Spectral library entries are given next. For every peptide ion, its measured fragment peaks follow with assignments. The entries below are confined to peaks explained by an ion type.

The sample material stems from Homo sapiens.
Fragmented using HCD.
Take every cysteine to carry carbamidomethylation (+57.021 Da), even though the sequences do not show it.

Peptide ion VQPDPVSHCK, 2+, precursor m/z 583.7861
[129.102] 10 y1-H2O
[147.113] 6 y1
[185.092] 14 int PD-CO
[200.139] 5 a2
[211.107] 29 b2-NH3
[213.087] 36 int PD
[228.134] 35 b2
[298.096] 6 int HC
[307.143] 22 y2
[364.181] 13 y6²⁺
[385.129] 5 int SHC
[421.219] 6 int PVSH
[444.202] 23 y3
[525.247] 6 y9-H2O²⁺
[531.234] 37 y4
[581.249] 9 int PVSHC
[630.303] 6 y5
[633.296] 8 int PDPVSH
[709.343] 6 y6-H2O
[727.355] 100 y6
[842.381] 13 y7
[939.434] 56 y8
How sure: 99%